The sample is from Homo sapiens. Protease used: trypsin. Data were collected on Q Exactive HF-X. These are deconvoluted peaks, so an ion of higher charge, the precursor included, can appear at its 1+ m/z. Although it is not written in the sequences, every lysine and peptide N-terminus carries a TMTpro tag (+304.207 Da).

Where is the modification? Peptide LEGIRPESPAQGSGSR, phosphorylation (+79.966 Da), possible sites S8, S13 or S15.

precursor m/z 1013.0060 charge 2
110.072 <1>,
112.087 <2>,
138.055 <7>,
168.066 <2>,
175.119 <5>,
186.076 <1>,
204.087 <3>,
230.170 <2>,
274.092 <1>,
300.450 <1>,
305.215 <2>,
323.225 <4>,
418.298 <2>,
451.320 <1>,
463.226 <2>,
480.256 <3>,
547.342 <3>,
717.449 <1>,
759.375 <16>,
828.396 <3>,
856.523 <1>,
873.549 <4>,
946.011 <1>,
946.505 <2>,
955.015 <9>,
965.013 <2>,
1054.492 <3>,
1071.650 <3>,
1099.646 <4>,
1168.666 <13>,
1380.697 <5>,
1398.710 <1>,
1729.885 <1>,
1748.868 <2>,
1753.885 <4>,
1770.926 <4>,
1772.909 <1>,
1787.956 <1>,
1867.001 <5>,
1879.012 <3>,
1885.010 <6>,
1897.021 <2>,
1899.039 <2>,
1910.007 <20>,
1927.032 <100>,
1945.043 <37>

The ions y5 at 463.226 and y8 at 759.375 fit S8 and not S13. y5 at 463.226 and y8 at 759.375: consistent with S8, not with S15. Position of the modification: S8. Written out: LEGIRPES(+79.97)PAQGSGSR.

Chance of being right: 99%
Peak annotations: 175.119 (y1), 463.226 (y5), 759.375 (y8), 418.298 (b1), 547.342 (b2), 717.449 (b4), 873.549 (b5), 1099.646 (b7), 828.396 (y9-H3PO4), 1054.492 (y11-H3PO4), 1380.697 (y14-H3PO4), 856.523 (b5-NH3), 1168.666 (b8-H3PO4), 1071.650 (a7), 112.087 (Imm-R-NH3), 305.215 (whole tag)